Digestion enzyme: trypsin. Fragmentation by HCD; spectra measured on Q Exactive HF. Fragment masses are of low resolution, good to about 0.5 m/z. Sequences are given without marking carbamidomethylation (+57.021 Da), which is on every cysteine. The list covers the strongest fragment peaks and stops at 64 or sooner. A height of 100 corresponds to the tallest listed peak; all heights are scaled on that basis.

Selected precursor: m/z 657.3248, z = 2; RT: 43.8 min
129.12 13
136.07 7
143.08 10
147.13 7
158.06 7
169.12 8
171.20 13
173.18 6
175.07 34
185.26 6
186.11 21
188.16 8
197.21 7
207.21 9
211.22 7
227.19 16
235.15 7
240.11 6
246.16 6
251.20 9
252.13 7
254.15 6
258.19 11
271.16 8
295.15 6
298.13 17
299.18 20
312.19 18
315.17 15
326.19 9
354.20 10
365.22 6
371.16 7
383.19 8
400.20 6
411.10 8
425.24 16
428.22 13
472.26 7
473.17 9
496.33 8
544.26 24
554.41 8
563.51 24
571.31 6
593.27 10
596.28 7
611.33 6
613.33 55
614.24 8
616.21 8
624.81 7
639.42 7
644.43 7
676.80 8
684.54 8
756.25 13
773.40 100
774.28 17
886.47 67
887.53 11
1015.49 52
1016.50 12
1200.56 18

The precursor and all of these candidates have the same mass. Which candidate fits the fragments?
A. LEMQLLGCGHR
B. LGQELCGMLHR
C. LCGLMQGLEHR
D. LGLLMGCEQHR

Option B. Matched b and y ions by option: 3 for A, 11 for B, 5 for C and 5 for D.

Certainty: 99%
Ion assignments:
175.07 y1
312.19 y2
425.24 y3
613.33 y5
773.40 y6
886.47 y7
1015.49 y8
1200.56 y10
171.20 b2
299.18 b3
428.22 b4
158.06 y1-17
295.15 y2-17
596.28 y5-17
756.25 y6-17
411.10 b4-17
143.08 a2
271.16 a3
400.20 a4
614.24 y5 M+1
774.28 y6 M+1
887.53 y7 M+1
1016.50 y8 M+1